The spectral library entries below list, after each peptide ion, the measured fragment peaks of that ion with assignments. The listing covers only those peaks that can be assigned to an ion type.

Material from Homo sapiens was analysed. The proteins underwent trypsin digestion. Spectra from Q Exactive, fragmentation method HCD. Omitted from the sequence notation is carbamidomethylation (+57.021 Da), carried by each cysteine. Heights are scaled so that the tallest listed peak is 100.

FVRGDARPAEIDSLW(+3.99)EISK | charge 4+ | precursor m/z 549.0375
102.0552	8	imm. E
120.0808	15	imm. F
129.1021	25	y1-H2O+
130.0861	10	y1-NH3+
147.1126	13	y1+
173.1284	12	internal SL-CO
201.1232	9	internal SL
234.1445	29	y2+
320.1236	15	internal W(+3.99)E
324.6707	8	y5-H2O++
347.2282	14	y3+
433.2070	8	internal LW(+3.99)E
458.2608	9	y4-H2O+
476.2708	27	y4+
485.7637	9	b9++
575.2921	33	b5+
606.8265	26	b11++
648.3333	11	y5-H2O+
664.3394	100	b12++
666.3438	57	y5+
698.8499	36	b13-H2O++
707.8550	55	b13++
764.3986	9	b14++
779.4279	12	y6+
866.4606	13	y7+
Confidence: 90%